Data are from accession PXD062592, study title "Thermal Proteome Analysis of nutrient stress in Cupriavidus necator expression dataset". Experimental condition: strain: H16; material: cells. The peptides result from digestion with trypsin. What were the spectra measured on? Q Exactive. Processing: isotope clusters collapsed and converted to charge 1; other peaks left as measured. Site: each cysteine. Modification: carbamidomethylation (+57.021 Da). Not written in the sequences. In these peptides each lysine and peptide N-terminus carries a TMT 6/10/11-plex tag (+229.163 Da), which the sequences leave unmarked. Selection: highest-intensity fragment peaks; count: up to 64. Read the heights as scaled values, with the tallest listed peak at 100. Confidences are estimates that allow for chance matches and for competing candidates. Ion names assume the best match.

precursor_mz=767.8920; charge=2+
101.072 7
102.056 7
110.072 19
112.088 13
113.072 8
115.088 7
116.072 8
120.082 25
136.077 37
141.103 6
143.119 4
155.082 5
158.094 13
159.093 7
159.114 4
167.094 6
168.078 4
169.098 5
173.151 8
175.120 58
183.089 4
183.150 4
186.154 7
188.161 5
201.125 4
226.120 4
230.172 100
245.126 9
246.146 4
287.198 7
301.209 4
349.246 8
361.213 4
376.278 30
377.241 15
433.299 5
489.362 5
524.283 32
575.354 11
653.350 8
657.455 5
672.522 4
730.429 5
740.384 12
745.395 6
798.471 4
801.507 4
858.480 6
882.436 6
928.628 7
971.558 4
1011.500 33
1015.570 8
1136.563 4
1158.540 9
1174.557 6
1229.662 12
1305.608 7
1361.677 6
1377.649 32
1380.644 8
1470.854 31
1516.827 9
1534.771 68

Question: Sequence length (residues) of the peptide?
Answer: It has 11 residues.

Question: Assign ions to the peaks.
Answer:
175.120,y1
361.213,y3
524.283,y4
882.436,y8
1158.540,y10
377.241,b1
653.350,b3
740.384,b4
1011.500,b7
1174.557,b8
158.094,y1-NH3
245.126,y2-NH3
349.246,a1
1534.771,parent
102.056,immonium E
112.088,immonium R-NH3
120.082,immonium F
136.077,immonium Y
230.172,whole tag

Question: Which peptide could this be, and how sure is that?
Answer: FFESVGDYVSR
P(correct): 99%
Alternative assignments: none

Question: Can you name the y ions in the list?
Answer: y1, y3, y4, y8 and y10.